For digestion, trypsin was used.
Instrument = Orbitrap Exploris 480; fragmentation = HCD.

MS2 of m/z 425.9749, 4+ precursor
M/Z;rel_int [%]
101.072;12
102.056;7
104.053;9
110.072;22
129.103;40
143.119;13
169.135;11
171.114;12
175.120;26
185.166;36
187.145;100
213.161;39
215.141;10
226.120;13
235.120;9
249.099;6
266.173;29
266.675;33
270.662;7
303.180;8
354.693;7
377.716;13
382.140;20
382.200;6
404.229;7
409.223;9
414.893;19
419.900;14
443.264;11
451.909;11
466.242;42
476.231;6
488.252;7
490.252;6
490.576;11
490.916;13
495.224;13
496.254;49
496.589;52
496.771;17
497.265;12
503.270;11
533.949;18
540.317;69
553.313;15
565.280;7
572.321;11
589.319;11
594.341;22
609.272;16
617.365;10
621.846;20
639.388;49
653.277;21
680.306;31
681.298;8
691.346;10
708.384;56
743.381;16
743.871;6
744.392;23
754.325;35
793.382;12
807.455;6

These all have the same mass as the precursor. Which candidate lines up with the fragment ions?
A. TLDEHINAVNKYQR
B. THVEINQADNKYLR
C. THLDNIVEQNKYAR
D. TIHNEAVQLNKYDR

Option A: TLDEHINAVNKYQR. How many b and y ions does each candidate match? 16 for A, 3 for B, 4 for C and 6 for D.

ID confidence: 0.99
Fragment assignments:
* 101.07 = imm(Q)
* 102.06 = imm(E)
* 110.07 = imm(H)
* 175.12 = y1
* 187.15 = a2
* 215.14 = b2
* 303.18 = y2
* 354.69 = y5^2+
* 382.14 = DEH internal
* 404.23 = y6^2+
* 414.89 = y10^3+
* 466.24 = y3
* 488.25 = b9-H2O^2+
* 495.22 = LDEH internal
* 496.25 = y12^3+
* 496.59 = y12^3+ isotope
* 496.77 = y8^2+
* 497.27 = b9^2+
* 533.95 = y13^3+
* 553.31 = y9^2+
* 594.34 = y4
* 621.85 = y10^2+
* 691.35 = b6-H2O
* 708.38 = y5
* 743.87 = y12^2+
* 807.46 = y6